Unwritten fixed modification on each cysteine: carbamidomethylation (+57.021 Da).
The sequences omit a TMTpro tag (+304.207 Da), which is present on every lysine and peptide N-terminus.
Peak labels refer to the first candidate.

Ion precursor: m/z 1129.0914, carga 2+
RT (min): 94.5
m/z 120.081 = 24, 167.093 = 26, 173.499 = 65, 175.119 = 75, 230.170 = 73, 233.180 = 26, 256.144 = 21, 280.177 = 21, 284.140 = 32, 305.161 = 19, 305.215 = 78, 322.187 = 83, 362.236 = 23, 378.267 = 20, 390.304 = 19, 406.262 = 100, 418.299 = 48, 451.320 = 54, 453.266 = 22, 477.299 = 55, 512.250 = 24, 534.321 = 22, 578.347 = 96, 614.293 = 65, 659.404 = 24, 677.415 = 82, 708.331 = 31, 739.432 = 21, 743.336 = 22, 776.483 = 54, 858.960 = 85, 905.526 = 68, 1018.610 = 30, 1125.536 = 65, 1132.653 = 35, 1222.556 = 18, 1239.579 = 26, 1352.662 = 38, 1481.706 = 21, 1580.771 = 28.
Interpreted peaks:
  120.081 immonium F
  175.119 y1
  256.144 internal PW-CO
  284.140 internal PW
  305.161 y2-NH3
  305.215 whole tag
  322.187 y2
  378.267 a1
  406.262 b1
  477.299 b2
  512.250 internal PWVE
  578.347 b3
  614.293 y4
  659.404 b4-H2O
  677.415 b4
  743.336 y5
  776.483 b5
  905.526 b6
  1018.610 b7
  1125.536 y8
  1132.653 b8
  1222.556 y9-NH3
  1239.579 y9
  1352.662 y10
  1481.706 y11
  1580.771 y12
Peptide candidates:
#1 TATVVELNPWVEYEFR (0.99)
Elemental formula: C99[13C]7H158N22[15N]2O30 | Theoretical neutral mass: 2256.1751 Da | Explained intensity: 69% | Bonds covered: 12 of 15 | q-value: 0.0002 | Order taken from the database: P9-V11, Y13-E14

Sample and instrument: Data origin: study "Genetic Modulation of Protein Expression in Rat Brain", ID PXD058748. Material from Rattus norvegicus was analysed. Sample conditions: material: whole brain. The protease here was trypsin. Fragment spectra were generated by HCD and measured on Orbitrap Fusion.